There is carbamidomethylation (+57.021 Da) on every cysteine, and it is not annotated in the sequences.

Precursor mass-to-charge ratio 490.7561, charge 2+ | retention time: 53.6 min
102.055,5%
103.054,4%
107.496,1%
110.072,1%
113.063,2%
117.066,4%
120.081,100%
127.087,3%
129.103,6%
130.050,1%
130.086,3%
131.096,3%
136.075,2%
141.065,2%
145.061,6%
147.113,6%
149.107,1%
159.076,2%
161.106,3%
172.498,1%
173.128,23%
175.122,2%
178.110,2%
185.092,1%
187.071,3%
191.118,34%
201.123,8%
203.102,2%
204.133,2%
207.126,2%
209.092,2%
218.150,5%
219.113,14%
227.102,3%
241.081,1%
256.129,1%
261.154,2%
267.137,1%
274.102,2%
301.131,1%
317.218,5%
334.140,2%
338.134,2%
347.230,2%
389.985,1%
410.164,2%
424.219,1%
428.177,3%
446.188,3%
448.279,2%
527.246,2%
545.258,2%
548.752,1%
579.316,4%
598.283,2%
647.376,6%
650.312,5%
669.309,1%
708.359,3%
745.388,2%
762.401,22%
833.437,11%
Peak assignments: y1 +K at 147.113 | y2 +A at 218.150 | y3 +V at 317.218 | y7 at 647.376 | y8 +D at 762.401 | y9 +A at 833.437 | b2 +FA at 219.113 | b3 +D at 334.140 | y1-H2O at 129.103 | y1-NH3 at 130.086 | y2-NH3 at 201.123 | a2 at 191.118 | internal GT-H2O at 141.065 | internal GT at 159.076 | internal TT-H2O at 185.092 | internal AD at 187.071 | internal TT at 203.102 | imm. F at 120.081
Proposed sequence: FADGTTAVAK, near certain, 99%
Modified residues: none | Formula: C43H69N11O15 | Intensity explained: 66% | Bonds covered: 6 of 9 | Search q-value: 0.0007 | Source protein: Phosphoglycerate kinase (LOC112281452, A9TC11) | Protein positions: 406-415 | Protein's organism: Physcomitrium patens | Neutral mass: 979.498 Da
Another precursor seems to contribute: SGEEMTSLK (2+), giving b2 at 145.061 | b3 at 274.102 | y3 at 347.230 | y4 at 448.279 | y5 at 579.316 | y6 at 708.359

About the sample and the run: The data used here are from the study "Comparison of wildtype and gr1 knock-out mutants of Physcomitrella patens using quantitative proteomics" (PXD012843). Sample origin: Physcomitrium patens. Conditions of this sample: material: protonema; treatment: low light; mixed genotypes: wild type background (plastid roGFP2 sensor line) and gr1 knockout. The enzyme used for digestion was trypsin. How were the spectra acquired? On Q Exactive, using HCD.